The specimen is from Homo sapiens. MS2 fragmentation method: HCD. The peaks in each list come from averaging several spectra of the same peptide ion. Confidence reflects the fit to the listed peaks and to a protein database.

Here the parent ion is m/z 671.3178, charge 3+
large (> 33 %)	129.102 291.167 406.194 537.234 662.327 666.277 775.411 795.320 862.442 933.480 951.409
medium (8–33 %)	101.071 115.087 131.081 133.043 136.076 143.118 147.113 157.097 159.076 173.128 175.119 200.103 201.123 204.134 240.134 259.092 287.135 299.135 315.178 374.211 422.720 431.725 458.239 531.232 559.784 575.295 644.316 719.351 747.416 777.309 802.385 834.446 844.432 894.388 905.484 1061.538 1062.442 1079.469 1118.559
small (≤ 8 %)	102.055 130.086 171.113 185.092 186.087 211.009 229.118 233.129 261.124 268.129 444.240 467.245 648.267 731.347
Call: ASRPYSISAQGVEEMDSGK [confident, 99%]
Calculated monoisotopic mass: 2010.9317 Da
Explained intensity: 88%
Backbone bonds with an ion: 16 of 18
Assigned peaks: 101.071 (imm(Q)) | 102.055 (imm(E)) | 129.102 (y1-H2O) | 130.086 (y1-NH3) | 131.081 (a2) | 136.076 (imm(Y)) | 147.113 (y1) | 157.097 (int(GV)) | 159.076 (b2) | 173.128 (int(SI-CO)) | 186.087 (int(QG)) | 200.103 (int(AQ)) | 201.123 (int(SI)) | 204.134 (y2) | 229.118 (int(VE)) | 233.129 (int(PY-CO)) | 259.092 (int(EE)) | 261.124 (int(PY)) | 287.135 (int(SAQ)) | 291.167 (y3) | 315.178 (b3) | 406.194 (y4) | 422.720 (b8-H2O^2) | 431.725 (b8^2) | 458.239 (b9-H2O^2) | 467.245 (b9^2) | 531.232 (y10-H2O^2) | 537.234 (y5) | 559.784 (b11^2) | 575.295 (b5) | 644.316 (b6-H2O) | 648.267 (y6-H2O) | 662.327 (b6) | 666.277 (y6) | 747.416 (a7) | 775.411 (b7) | 777.309 (y7-H2O) | 795.320 (y7) | 834.446 (a8) | 844.432 (b8-H2O) | 862.442 (b8) | 894.388 (y8) | 905.484 (a9) | 933.480 (b9) | 951.409 (y9) | 1061.538 (b10) | 1062.442 (y10-NH3) | 1079.469 (y10) | 1118.559 (b11)